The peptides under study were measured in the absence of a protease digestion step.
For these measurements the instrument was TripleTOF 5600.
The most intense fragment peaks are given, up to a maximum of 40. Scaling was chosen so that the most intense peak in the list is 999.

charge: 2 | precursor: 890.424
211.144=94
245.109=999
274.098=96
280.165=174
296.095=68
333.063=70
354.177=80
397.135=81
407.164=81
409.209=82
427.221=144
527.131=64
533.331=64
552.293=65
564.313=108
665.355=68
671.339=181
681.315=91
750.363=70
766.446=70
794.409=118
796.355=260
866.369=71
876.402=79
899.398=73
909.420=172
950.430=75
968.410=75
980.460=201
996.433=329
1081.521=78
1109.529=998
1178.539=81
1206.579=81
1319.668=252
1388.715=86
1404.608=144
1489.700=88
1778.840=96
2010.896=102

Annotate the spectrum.
y2 +PE at 245.109, y6 at 671.339, b2 +IP at 211.144, b6 at 564.313, b7 +T at 665.355, b8 +E at 794.409, b9 +D at 909.420, b10 +A at 980.460, b11 +E at 1109.529, b12 +P at 1206.579, b13 +I at 1319.668, y9-H2O at 968.410, b14-H2O at 1388.715, a11 at 1081.521, int. PAGQ at 354.177, int. EPIS at 427.221

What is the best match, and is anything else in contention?
IPPAGQTEDAEPISEPE (confidence 0.99)

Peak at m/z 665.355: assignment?
m/z 665.355 is labelled b7, which refers to the first 7 residues (IPPAGQT), charge 1+.

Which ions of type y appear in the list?
y2 and y6.

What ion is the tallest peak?
m/z 245.109 represents y2, namely the last 2 residues (PE), charge 1+.